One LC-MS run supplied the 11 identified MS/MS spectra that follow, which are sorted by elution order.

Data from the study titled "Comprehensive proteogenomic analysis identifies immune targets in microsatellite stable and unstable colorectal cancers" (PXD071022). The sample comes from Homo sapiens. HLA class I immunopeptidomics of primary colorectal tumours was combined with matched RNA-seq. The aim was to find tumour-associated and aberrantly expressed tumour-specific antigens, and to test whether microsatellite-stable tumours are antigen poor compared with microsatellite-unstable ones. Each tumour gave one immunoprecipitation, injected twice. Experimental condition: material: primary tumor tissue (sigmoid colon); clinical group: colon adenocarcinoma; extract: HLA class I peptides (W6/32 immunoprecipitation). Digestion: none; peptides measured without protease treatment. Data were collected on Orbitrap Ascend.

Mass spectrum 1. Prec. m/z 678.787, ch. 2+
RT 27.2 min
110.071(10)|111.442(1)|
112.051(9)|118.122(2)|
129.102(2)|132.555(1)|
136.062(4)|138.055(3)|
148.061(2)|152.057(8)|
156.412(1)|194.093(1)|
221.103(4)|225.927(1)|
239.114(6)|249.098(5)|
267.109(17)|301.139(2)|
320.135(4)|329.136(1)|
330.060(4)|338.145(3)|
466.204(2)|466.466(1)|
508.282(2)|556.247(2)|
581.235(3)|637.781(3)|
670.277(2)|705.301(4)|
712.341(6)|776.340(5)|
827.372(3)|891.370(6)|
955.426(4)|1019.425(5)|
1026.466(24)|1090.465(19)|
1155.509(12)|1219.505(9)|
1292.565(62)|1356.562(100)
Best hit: HEAQDAGYRM[Oxidation]Y
P(correct): 0.99
Modifications: oxidation on M10
Calculated monoisotopic mass: 1355.5564 Da
Backbone bonds with an ion: 6 of 10
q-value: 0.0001
Interpreted peaks: 1356.56 precursor; 1026.47 y9-CH4SO; 1090.47 y9; 267.11 b2; 1155.51 y10-CH4SO; 110.07 imm(H); 1219.51 y10; 891.37 y7; 239.11 a2; 712.34 y6-CH4SO; 249.10 b2-H2O; 776.34 y6; 1019.43 y8; 955.43 y8-CH4SO; 320.14 b3-H2O; 705.30 y5; 581.24 b5; 827.37 y7-CH4SO; 338.15 b3; 670.28 precursor-NH3^2; 466.20 b4

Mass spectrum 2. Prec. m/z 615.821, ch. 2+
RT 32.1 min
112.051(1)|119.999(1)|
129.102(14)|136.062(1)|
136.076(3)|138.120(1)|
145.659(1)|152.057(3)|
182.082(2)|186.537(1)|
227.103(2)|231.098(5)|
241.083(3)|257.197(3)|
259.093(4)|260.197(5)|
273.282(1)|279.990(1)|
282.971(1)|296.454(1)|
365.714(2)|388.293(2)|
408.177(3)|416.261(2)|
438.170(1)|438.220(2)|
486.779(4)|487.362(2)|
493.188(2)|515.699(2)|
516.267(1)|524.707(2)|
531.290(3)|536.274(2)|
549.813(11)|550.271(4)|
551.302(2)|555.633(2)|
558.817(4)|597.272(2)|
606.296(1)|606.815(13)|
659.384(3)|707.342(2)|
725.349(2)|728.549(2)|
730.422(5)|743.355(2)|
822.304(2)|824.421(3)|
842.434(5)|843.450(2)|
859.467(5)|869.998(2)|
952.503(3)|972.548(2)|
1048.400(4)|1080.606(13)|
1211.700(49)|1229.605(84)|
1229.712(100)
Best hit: EEIEAKNREL
P(correct): 0.99
Modifications: none
Calculated monoisotopic mass: 1229.6252 Da
Backbone bonds with an ion: 7 of 9
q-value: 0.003
Protein's organism: Homo sapiens
Interpreted peaks: 606.82 precursor-H2O^2; 859.47 y7; 231.10 a2; 842.43 y7-NH3; 730.42 y6; 486.78 y8^2; 259.09 b2; 550.27 b9^2; 531.29 y4; 659.38 y5; 241.08 b2-H2O; 365.71 y6^2; 972.55 y8; 551.30 y9^2

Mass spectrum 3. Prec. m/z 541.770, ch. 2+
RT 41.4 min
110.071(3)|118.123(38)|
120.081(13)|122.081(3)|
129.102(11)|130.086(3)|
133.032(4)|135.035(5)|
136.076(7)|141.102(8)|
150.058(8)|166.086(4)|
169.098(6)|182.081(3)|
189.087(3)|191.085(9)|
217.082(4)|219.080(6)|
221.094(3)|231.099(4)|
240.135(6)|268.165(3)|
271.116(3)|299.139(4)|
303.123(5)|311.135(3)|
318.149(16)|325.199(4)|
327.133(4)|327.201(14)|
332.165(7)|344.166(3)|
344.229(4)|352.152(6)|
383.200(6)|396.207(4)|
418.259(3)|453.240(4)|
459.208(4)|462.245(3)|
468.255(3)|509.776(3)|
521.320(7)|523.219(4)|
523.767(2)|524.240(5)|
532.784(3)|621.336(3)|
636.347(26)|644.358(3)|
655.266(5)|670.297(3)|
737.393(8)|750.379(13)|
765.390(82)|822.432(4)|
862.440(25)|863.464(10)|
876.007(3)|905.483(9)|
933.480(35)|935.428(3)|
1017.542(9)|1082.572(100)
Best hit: APRPVDEPAM
P(correct): 0.99
Modifications: none
Calculated monoisotopic mass: 1081.5226 Da
Backbone bonds with an ion: 7 of 9
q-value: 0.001
Protein's organism: Homo sapiens
Interpreted peaks: 765.39 b7; 933.48 b9; 636.35 b6; 862.44 b8; 318.15 y3; 905.48 a9; 141.10 a2; 150.06 y1; 737.39 a7; 521.32 b5; 169.10 b2; 383.20 b7^2; 325.20 b3; 221.09 y2; 468.26 int(RPVD)

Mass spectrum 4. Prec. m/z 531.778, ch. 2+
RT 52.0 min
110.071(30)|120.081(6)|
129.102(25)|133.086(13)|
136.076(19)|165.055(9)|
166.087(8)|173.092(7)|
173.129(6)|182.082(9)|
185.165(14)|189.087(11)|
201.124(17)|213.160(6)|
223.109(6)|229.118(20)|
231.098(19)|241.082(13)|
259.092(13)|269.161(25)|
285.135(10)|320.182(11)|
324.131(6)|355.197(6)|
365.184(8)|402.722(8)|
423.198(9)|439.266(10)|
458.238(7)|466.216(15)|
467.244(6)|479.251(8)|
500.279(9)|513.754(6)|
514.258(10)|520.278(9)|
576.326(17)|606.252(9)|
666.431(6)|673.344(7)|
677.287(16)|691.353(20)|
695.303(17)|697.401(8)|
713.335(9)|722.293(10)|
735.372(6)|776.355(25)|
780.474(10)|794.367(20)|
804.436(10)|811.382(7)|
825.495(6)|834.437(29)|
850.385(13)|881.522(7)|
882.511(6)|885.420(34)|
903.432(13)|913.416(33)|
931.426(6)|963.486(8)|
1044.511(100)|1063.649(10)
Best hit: VEVNTPEKF
P(correct): 0.90
Modifications: none
Calculated monoisotopic mass: 1061.5393 Da
Backbone bonds with an ion: 5 of 8
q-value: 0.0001
Protein's organism: Homo sapiens
Interpreted peaks: 834.44 y7; 229.12 b2; 201.12 a2; 520.28 y4; 166.09 y1; 963.49 y8; 120.08 imm(F); 735.37 y6
Further peaks fit a co-eluting peptide: EEIDHAVHL (2+, m/z 531.76): 259.09 b2; 269.16 y2; 439.27 y4; 576.33 y5; 691.35 y6; 695.30 b6; 794.37 b7; 804.44 y7; 931.43 b8

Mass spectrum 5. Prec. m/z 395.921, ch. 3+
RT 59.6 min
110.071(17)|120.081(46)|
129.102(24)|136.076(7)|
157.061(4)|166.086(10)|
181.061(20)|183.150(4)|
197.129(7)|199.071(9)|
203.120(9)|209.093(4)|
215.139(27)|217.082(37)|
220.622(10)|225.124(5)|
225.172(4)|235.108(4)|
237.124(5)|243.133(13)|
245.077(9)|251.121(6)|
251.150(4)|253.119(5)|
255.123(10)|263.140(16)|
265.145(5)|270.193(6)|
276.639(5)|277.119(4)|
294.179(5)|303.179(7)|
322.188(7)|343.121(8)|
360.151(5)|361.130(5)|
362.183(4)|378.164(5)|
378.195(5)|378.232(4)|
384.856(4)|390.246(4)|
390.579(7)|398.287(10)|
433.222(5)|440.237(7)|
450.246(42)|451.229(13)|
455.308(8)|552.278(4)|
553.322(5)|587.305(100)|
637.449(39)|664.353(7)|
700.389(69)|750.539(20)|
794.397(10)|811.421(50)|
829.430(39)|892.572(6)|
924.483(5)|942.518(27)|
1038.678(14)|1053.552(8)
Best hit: RLKGPLLNKF
P(correct): 0.90
Modifications: none
Calculated monoisotopic mass: 1184.7394 Da
Backbone bonds with an ion: 5 of 9
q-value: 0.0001
Protein's organism: Homo sapiens
Interpreted peaks: 120.08 imm(F); 166.09 y1; 398.29 b3; 455.31 b4; 892.57 b8; 270.19 b2; 294.18 y2; 390.25 precursor-NH3^3

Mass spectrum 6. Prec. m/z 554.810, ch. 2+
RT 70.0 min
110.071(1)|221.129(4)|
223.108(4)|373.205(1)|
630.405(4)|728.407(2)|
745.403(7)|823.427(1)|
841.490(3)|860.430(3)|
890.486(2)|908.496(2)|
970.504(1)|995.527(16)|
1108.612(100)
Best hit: SYLDRVRSL
P(correct): 0.90
Modifications: none
Calculated monoisotopic mass: 1107.6037 Da
Backbone bonds with an ion: 2 of 8
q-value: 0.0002
Protein's organism: Homo sapiens
Interpreted peaks: 1108.61 precursor; 223.11 a2; 630.41 y5; 841.49 y7-NH3; 728.41 y6-NH3; 890.49 b7

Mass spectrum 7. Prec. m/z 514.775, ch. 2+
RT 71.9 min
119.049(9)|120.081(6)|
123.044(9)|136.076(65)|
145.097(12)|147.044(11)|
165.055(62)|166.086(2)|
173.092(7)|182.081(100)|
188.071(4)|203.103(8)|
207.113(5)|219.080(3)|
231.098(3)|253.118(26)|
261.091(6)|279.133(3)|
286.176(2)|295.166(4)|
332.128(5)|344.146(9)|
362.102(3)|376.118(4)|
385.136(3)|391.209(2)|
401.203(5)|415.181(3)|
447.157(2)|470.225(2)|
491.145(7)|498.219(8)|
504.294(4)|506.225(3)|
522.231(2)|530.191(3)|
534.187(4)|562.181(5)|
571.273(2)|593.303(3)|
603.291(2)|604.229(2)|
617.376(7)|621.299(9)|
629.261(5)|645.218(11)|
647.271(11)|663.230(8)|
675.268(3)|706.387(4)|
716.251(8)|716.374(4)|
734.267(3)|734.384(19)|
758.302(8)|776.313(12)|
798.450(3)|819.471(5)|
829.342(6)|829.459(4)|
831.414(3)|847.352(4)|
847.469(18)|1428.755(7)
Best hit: TEGPHVLLY
P(correct): 0.99
Modifications: none
Calculated monoisotopic mass: 1027.5338 Da
Backbone bonds with an ion: 5 of 8
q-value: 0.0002
Interpreted peaks: 182.08 y1; 136.08 imm(Y); 734.38 b7; 847.47 b8; 621.30 b6; 203.10 a2; 819.47 a8; 295.17 y2; 716.37 b7-H2O; 829.46 b8-H2O; 706.39 a7; 231.10 b2; 593.30 a6; 798.45 y7; 391.21 int(GPHV); 522.23 b5; 603.29 b6-H2O

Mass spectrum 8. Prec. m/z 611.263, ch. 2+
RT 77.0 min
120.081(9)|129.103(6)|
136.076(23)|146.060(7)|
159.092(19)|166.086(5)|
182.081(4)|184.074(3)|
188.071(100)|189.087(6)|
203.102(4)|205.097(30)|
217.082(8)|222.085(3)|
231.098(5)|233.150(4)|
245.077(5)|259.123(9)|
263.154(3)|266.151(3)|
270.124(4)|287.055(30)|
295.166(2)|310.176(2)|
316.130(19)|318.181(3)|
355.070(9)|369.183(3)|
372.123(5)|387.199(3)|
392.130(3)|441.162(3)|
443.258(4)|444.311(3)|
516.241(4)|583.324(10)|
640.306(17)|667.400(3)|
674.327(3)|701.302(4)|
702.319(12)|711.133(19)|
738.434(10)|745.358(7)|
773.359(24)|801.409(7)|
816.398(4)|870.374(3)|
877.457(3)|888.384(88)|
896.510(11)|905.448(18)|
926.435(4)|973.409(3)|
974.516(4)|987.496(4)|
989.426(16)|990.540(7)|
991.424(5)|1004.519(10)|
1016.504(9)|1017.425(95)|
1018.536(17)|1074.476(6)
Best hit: TEREWADEW
P(correct): 0.99
Modifications: none
Calculated monoisotopic mass: 1220.5098 Da
Backbone bonds with an ion: 7 of 8
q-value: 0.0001
Protein's organism: Homo sapiens
Interpreted peaks: 1017.43 b8; 888.38 b7; 205.10 y1; 773.36 b6; 159.09 imm(W); 316.13 y2-H2O; 989.43 a8; 702.32 b5; 217.08 int(DE-CO); 745.36 a6; 991.42 y7; 245.08 int(DE); 231.10 b2; 203.10 a2; 516.24 b4; 369.18 b3-H2O; 870.37 b7-H2O; 973.41 y7-H2O; 387.20 b3; 674.33 a5

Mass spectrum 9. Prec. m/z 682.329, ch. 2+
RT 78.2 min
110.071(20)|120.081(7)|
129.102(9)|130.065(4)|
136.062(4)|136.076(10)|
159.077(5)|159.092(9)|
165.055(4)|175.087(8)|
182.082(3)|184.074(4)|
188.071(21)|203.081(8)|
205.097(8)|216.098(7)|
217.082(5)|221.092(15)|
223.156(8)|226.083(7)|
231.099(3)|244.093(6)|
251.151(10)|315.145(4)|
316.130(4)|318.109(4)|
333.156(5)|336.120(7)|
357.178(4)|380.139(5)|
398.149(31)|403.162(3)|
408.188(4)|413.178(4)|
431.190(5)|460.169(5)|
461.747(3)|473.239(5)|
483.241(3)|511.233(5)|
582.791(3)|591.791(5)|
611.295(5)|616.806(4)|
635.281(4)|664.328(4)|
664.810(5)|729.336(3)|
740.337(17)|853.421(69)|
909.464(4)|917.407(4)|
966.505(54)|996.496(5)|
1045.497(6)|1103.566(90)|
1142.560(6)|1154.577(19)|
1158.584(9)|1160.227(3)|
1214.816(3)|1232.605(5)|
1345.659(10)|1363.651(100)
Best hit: MEHLLERSWY
P(correct): 0.99
Modifications: none
Calculated monoisotopic mass: 1362.6391 Da
Backbone bonds with an ion: 9 of 9
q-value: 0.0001
Protein's organism: Homo sapiens
Interpreted peaks: 1363.65 precursor; 1103.57 y8; 853.42 y6; 966.51 y7; 398.15 b3; 110.07 imm(H); 740.34 y5; 136.08 imm(Y); 251.15 int(HL); 159.09 imm(W); 223.16 int(HL-CO); 591.79 b9^2; 996.50 b8; 380.14 b3-H2O; 611.30 y4; 511.23 b4; 1232.61 y9; 616.81 y9^2; 909.46 b7; 182.08 y1; 582.79 b9-H2O^2; 483.24 a4

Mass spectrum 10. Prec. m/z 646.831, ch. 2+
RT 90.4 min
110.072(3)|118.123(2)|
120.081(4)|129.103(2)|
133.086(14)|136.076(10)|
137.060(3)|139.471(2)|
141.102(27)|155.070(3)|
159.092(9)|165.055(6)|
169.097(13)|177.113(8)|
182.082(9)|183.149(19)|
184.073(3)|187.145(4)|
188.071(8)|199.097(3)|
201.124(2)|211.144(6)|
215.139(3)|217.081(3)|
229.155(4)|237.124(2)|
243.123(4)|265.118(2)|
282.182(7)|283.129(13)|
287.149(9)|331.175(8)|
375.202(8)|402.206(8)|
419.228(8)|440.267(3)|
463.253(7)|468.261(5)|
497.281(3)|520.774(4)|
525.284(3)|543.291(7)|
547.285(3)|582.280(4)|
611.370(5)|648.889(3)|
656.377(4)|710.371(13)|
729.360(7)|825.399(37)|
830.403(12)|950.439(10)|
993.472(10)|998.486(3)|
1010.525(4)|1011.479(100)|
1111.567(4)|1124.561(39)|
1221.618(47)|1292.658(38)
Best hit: APIWDKLGETY
P(correct): 0.99
Modifications: none
Calculated monoisotopic mass: 1291.6449 Da
Backbone bonds with an ion: 8 of 10
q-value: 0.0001
Protein's organism: Homo sapiens
Interpreted peaks: 1011.48 y8; 1221.62 y10; 1124.56 y9; 1292.66 precursor; 825.40 y7; 141.10 a2; 183.15 int(PI-CO); 169.10 b2; 710.37 y6; 283.13 y2; 993.47 y8-H2O; 136.08 imm(Y); 159.09 imm(W); 182.08 y1; 543.29 int(IWDK); 282.18 b3; 211.14 int(PI); 468.26 b4; 1010.53 b9; 582.28 y5; 440.27 a4; 547.29 b10-H2O^2; 265.12 y2-H2O

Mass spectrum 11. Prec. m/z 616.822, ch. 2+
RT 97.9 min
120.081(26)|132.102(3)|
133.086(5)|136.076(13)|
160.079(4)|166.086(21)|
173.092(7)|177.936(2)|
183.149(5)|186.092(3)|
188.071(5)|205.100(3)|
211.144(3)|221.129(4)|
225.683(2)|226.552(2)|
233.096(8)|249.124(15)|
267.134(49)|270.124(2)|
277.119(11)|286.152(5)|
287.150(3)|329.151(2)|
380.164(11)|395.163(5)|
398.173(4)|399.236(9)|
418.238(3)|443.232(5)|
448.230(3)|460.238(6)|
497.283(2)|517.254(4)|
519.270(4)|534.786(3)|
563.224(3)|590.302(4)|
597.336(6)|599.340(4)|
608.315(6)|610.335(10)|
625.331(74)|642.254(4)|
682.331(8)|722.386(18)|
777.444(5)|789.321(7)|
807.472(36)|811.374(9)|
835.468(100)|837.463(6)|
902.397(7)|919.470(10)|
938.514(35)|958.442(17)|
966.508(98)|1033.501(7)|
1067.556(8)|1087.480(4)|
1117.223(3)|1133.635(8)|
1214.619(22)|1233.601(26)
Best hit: RELPEPLMTF
P(correct): 0.99
Modifications: none
Calculated monoisotopic mass: 1231.6271 Da
Backbone bonds with an ion: 7 of 9
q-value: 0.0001
Interpreted peaks: 835.47 b7; 966.51 b8; 625.33 b5; 267.13 y2; 807.47 a7; 938.51 a8; 120.08 imm(F); 166.09 y1; 722.39 b6; 249.12 y2-H2O; 380.16 y3-H2O; 399.24 b3; 233.10 int(MT); 1067.56 b9; 597.34 a5; 608.32 y5; 443.23 int(PLMT); 183.15 int(LP-CO); 286.15 b2; 590.30 y5-H2O; 398.17 y3; 418.24 b7^2; 205.10 int(MT-CO); 211.14 int(LP)
Further peaks fit a co-eluting peptide: FEFEYASRW (2+, m/z 617.78): 277.12 b2; 448.23 y3; 519.27 y4; 682.33 y5; 811.37 y6; 958.44 y7; 1087.48 y8